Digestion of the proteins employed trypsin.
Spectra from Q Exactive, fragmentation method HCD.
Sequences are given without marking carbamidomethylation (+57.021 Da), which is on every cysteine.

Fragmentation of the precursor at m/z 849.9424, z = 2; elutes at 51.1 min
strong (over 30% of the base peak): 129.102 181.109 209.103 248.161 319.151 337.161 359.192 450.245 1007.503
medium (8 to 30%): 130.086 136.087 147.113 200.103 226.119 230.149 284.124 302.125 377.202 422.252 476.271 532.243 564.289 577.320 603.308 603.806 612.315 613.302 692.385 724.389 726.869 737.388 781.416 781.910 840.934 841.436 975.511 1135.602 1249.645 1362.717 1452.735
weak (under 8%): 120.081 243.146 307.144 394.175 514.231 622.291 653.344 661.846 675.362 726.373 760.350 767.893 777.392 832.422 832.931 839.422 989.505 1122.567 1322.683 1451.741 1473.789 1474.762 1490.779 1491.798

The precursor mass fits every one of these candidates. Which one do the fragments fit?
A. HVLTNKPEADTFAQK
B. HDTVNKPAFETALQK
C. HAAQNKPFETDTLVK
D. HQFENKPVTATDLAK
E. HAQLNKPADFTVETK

Result: E, HAQLNKPADFTVETK. Matched b and y ions per candidate: 3 for A, 2 for B, 4 for C, 2 for D and 25 for E.

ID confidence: 99%
Peak labels: 120.081 = imm F, 129.102 = y1-H2O, 130.086 = y1-NH3, 147.113 = y1, 181.109 = a2, 200.103 = internal-AQ, 209.103 = b2, 230.149 = y2-H2O, 243.146 = internal-NK, 248.161 = y2, 284.124 = internal-PAD, 319.151 = b3-H2O, 337.161 = b3, 359.192 = y3-H2O, 377.202 = y3, 422.252 = a4, 450.245 = b4, 476.271 = y4, 532.243 = internal-PADFT, 564.289 = b5, 577.320 = y5, 603.308 = b11-H2O^2, 603.806 = b11-NH3^2, 612.315 = b11^2, 661.846 = b12^2, 675.362 = b6-NH3, 692.385 = b6, 724.389 = y6, 726.373 = b13^2, 726.869 = b13^2+i, 737.388 = y13-NH3^2, 767.893 = b14-H2O^2, 781.416 = y14^2, 839.422 = y7, 840.934 = p-H2O^2, 841.436 = p-NH3^2, 975.511 = b9, 989.505 = y9-H2O, 1007.503 = y9, 1122.567 = b10, 1135.602 = y10, 1249.645 = y11, 1322.683 = b12, 1362.717 = y12, 1451.741 = b13, 1452.735 = b13+i, 1490.779 = y13